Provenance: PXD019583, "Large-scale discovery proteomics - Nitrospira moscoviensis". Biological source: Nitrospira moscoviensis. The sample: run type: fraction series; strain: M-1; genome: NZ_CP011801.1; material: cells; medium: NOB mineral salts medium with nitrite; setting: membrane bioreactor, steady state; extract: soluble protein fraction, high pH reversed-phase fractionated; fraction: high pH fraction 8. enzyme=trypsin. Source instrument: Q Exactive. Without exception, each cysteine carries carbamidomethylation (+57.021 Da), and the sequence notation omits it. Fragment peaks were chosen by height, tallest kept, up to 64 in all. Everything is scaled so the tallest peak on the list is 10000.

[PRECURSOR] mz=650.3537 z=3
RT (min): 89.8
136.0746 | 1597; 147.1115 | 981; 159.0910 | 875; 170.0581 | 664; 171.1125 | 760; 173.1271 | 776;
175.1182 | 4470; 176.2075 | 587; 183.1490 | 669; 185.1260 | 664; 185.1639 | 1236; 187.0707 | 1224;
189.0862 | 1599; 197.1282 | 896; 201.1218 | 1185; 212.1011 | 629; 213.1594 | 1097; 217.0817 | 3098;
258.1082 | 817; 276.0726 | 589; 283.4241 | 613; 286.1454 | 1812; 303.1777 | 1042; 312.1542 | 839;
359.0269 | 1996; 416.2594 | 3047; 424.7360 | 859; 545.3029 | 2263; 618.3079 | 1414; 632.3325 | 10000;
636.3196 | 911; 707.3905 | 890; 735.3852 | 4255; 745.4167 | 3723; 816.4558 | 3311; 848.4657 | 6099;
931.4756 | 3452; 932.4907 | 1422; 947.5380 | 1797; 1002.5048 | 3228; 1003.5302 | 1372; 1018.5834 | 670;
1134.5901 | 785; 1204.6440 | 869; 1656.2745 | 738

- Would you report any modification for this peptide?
  Negative.

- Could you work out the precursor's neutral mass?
  A neutral mass of 1948.039 Da follows from (m/z − 1.00728) × 3.

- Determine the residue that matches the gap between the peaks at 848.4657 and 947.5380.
  The distance between the peaks is 99.0723, which fits the residue mass of valine (V), 99.0684.

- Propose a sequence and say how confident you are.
  1. KFMQTVLVADALSELQR	99%

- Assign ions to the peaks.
  171.1125: internal VA
173.1271: internal TV-CO
175.1182: y1
185.1260: internal AL
185.1639: internal VL-CO
187.0707: internal AD
189.0862: internal SE-CO
201.1218: internal TV
213.1594: internal VL
217.0817: internal SE
258.1082: internal ADA
286.1454: y2-NH3
303.1777: y2
416.2594: y3
424.7360: b7 2+
545.3029: y4
618.3079: b5-H2O
632.3325: y5
636.3196: b5
707.3905: a6
735.3852: b6
745.4167: y6
816.4558: y7
848.4657: b7
931.4756: y8
947.5380: b8
1002.5048: y9
1018.5834: b9
1204.6440: b11

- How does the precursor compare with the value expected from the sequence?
  The theoretical m/z is 650.3557, which gives an error of -3.0 ppm.

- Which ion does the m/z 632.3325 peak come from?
  m/z 632.3325, ion y5, the last 5 residues (SELQR), charge 1+.